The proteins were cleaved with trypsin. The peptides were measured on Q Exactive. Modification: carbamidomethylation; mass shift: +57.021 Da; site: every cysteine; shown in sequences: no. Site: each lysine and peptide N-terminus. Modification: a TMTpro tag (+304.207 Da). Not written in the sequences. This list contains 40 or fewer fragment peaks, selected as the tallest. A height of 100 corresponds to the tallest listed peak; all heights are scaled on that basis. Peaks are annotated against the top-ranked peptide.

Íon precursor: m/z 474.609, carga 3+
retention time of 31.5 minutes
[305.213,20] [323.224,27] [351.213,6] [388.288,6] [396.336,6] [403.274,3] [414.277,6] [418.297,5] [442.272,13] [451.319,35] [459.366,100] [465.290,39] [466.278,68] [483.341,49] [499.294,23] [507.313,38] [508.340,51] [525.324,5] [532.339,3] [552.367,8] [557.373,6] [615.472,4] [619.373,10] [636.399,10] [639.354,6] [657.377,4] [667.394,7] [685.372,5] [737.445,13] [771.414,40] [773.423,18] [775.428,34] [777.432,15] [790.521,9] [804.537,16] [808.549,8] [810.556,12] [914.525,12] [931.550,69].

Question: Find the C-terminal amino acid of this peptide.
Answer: It is lysine (K).

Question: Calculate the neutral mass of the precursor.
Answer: The value is 1420.805 Da, the product of (m/z − 1.00728) and 3.

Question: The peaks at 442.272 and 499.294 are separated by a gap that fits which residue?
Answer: The spacing of 57.022 matches glycine (G), whose residue mass is 57.021.

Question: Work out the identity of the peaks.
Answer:
451.319: y1
508.340: y2
636.399: y3
737.445: y4
442.272: b1
499.294: b2
685.372: b3
619.373: y3-NH3
414.277: a1
657.377: a3
305.213: intact tag

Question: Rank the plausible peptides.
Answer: HGWTQGK
P(correct): 99%